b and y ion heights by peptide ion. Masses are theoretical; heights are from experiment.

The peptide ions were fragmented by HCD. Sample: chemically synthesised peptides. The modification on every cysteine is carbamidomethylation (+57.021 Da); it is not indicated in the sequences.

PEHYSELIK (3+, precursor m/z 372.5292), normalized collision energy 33
<pre>
147.113 ... 1000 "y1"
182.584 ... 120 "b3(2+)"
187.144 ... 20 "y3(2+)"
227.103 ... 80 "b2"
260.197 ... 430 "y2"
264.116 ... 40 "b4(2+)"
307.632 ... 210 "b5(2+)"
364.162 ... 810 "b3"
372.153 ... 260 "b6(2+)"
373.281 ... 160 "y3"
428.695 ... 30 "b7(2+)"
445.243 ... 50 "y7(2+)"
502.324 ... 90 "y4"
509.764 ... 10 "y8(2+)"
527.225 ... 130 "b4"
589.356 ... 230 "y5"
614.257 ... 110 "b5"
743.299 ... 290 "b6"
752.419 ... 90 "y6"
856.384 ... 60 "b7"
</pre>

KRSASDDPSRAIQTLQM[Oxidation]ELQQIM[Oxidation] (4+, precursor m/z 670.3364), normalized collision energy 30
<pre>
166.053 ... 1000 "y1"
279.137 ... 250 "y2"
380.683 ... 40 "b7(2+)"
407.196 ... 50 "y3"
471.580 ... 40 "b13(3+)"
505.262 ... 120 "b14(3+)"
535.254 ... 30 "y4"
585.643 ... 70 "b16(3+)"
634.655 ... 140 "b17(3+)"
645.331 ... 60 "b6"
648.339 ... 40 "y5"
677.669 ... 140 "b18(3+)"
706.866 ... 170 "b13(2+)"
715.364 ... 60 "b19(3+)"
757.390 ... 240 "b14(2+)"
758.050 ... 50 "b20(3+)"
760.358 ... 170 "b7"
800.736 ... 130 "b21(3+)"
813.932 ... 320 "b15(2+)"
838.431 ... 50 "b22(3+)"
877.961 ... 250 "b16(2+)"
1016.000 ... 170 "b18(2+)"
1072.542 ... 100 "b19(2+)"
1136.571 ... 60 "b20(2+)"
1200.600 ... 40 "b21(2+)"
</pre>

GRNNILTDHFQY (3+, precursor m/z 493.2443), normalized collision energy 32
<pre>
182.081 ... 200 "y1"
214.130 ... 20 "b2"
221.611 ... 30 "b4(2+)"
278.154 ... 50 "b5(2+)"
328.173 ... 50 "b3"
355.151 ... 30 "y5(2+)"
442.216 ... 1000 "b4"
457.208 ... 20 "y3"
511.262 ... 160 "b9(2+)"
555.300 ... 540 "b5"
584.797 ... 70 "b10(2+)"
594.267 ... 70 "y4"
648.826 ... 70 "b11(2+)"
668.384 ... 50 "b6"
709.294 ... 30 "y5"
769.432 ... 20 "b7"
810.342 ... 220 "y6"
884.458 ... 140 "b8"
923.426 ... 120 "y7"
1021.517 ... 30 "b9"
</pre>

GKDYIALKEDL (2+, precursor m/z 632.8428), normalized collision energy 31
<pre>
132.102 ... 143 "y1"
186.124 ... 911 "b2"
247.129 ... 161 "y2"
301.151 ... 714 "b3"
376.171 ... 107 "y3"
464.214 ... 536 "b4"
504.266 ... 893 "y4"
509.782 ... 214 "b9(2+)"
540.285 ... 36 "y9(2+)"
567.295 ... 643 "b10(2+)"
577.298 ... 322 "b5"
604.332 ... 196 "y10(2+)"
617.350 ... 500 "y5"
648.335 ... 196 "b6"
688.388 ... 1000 "y6"
761.419 ... 357 "b7"
801.472 ... 500 "y7"
889.514 ... 89 "b8"
964.535 ... 322 "y8"
1018.557 ... 107 "b9"
1079.562 ... 482 "y9"
1133.584 ... 54 "b10"
</pre>

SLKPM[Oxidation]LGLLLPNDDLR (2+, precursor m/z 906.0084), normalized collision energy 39
<pre>
175.119 ... 250 "y1"
201.123 ... 40 "b2"
288.203 ... 1000 "y2"
403.230 ... 270 "y3"
426.271 ... 20 "b4"
518.257 ... 40 "y4"
632.300 ... 20 "y5"
729.353 ... 430 "y6"
842.437 ... 210 "y7"
955.521 ... 230 "y8"
1068.605 ... 80 "y9"
1125.626 ... 280 "y10"
1238.710 ... 170 "y11"
1482.798 ... 10 "y13"
</pre>

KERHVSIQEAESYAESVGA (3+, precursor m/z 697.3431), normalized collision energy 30
<pre>
147.076 ... 505 "y2"
246.145 ... 132 "y3"
333.177 ... 44 "y4"
489.778 ... 88 "b8(2+)"
554.299 ... 121 "b9(2+)"
589.817 ... 154 "b10(2+)"
650.373 ... 88 "b5"
654.339 ... 308 "b11(2+)"
697.855 ... 934 "b12(2+)"
779.386 ... 1000 "b13(2+)"
814.905 ... 989 "b14(2+)"
850.489 ... 77 "b7"
879.426 ... 791 "b15(2+)"
922.942 ... 736 "b16(2+)"
972.477 ... 132 "b17(2+)"
978.548 ... 55 "b8"
1178.628 ... 55 "b10"
</pre>

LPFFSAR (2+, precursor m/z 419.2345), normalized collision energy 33
<pre>
175.119 ... 70 "y1"
211.144 ... 70 "b2"
246.156 ... 20 "y2"
314.166 ... 10 "y5(2+)"
333.188 ... 150 "y3"
362.692 ... 790 "y6(2+)"
480.257 ... 770 "y4"
627.325 ... 1000 "y5"
724.378 ... 390 "y6"
</pre>

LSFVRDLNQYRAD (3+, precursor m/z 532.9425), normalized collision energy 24
<pre>
134.045 ... 60 "y1"
201.123 ... 190 "b2"
205.082 ... 20 "y2"
326.656 ... 20 "y5(2+)"
359.698 ... 10 "b6(2+)"
361.183 ... 20 "y3"
524.246 ... 120 "y4"
537.291 ... 20 "b9(2+)"
575.784 ... 80 "y9(2+)"
625.318 ... 180 "y10(2+)"
652.305 ... 60 "y5"
698.852 ... 1000 "y11(2+)"
718.388 ... 30 "b6"
732.391 ... 20 "b12(2+)"
742.368 ... 980 "y12(2+)"
766.348 ... 30 "y6"
831.472 ... 20 "b7"
945.515 ... 20 "b8"
</pre>

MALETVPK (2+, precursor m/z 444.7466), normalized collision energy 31
<pre>
147.113 ... 70 "y1"
203.085 ... 330 "b2"
244.166 ... 1000 "y2"
316.169 ... 30 "b3"
343.234 ... 50 "y3"
343.708 ... 30 "y6(2+)"
444.282 ... 150 "y4"
445.212 ... 20 "b4"
573.324 ... 170 "y5"
686.408 ... 360 "y6"
757.445 ... 250 "y7"
</pre>

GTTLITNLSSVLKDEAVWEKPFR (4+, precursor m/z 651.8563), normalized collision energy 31
<pre>
159.076 ... 126 "b2"
175.119 ... 137 "y1"
183.117 ... 63 "y4(3+)"
260.124 ... 158 "b3"
373.208 ... 179 "b4"
419.240 ... 379 "y3"
431.732 ... 189 "y6(2+)"
481.266 ... 84 "y7(2+)"
516.785 ... 84 "y8(2+)"
547.335 ... 274 "y4"
597.653 ... 116 "y15(3+)"
635.347 ... 200 "y16(3+)"
638.820 ... 126 "y10(2+)"
673.362 ... 316 "y17(3+)"
676.378 ... 274 "y5"
701.383 ... 242 "b7"
702.867 ... 189 "y11(2+)"
707.044 ... 1000 "y18(3+)"
744.739 ... 737 "y19(3+)"
759.409 ... 337 "y12(2+)"
782.434 ... 189 "y20(3+)"
808.943 ... 158 "y13(2+)"
852.459 ... 295 "y14(2+)"
862.457 ... 453 "y6"
895.975 ... 947 "y15(2+)"
952.517 ... 274 "y16(2+)"
961.525 ... 84 "y7"
1009.539 ... 389 "y17(2+)"
1060.063 ... 358 "y18(2+)"
1116.605 ... 126 "y19(2+)"
1276.632 ... 95 "y10"
</pre>